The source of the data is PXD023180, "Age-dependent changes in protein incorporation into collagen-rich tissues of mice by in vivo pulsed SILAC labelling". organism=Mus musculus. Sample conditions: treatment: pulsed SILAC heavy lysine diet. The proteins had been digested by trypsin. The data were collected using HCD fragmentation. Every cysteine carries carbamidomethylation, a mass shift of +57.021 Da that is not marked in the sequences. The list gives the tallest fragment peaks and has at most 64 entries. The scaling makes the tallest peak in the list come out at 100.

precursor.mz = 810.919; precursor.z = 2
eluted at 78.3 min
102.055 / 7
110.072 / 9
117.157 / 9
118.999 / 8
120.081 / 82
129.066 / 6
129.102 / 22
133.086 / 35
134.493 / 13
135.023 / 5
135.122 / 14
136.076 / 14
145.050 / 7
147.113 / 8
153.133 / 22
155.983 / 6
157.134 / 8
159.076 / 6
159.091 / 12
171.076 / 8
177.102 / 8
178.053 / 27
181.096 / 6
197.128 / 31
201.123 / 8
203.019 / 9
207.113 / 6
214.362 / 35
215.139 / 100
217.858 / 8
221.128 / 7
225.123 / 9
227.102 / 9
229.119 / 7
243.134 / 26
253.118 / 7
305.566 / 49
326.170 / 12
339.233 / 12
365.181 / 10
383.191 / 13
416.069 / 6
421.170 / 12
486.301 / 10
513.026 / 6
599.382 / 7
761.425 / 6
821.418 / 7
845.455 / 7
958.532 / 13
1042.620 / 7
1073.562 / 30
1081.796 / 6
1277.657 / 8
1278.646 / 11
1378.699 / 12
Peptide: EITGFDLMDLFSVK(+6) (confidence 0.99)
Modifications: a heavy SILAC label on K14 | Chemical formula: C68[13C]6H115N15O23S | Calculated mass: 1619.8212 Da | Intensity explained: 50% | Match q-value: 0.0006 | Protein match: Collagen, type XXII, alpha 1 (Col22a1, E9Q7P1) | Location: 251-264 | Protein's organism: Mus musculus | Observed mass: 1619.823 Da
Peaks accounted for:
ion	m/z
a1	102.06
imm(F)	120.08
y1-H2O	135.12
y1	153.13
TG internal	159.08
DL-CO internal	201.12
a2	215.14
b2-H2O	225.12
DL internal	229.12
b2	243.13
b3-H2O	326.17
y3	339.23
b4-H2O	383.19
TGFD internal	421.17
y4	486.30
y5	599.38
y7	845.46
y8	958.53
y9	1073.56
y11	1277.66
y11 isotope	1278.65
y12	1378.70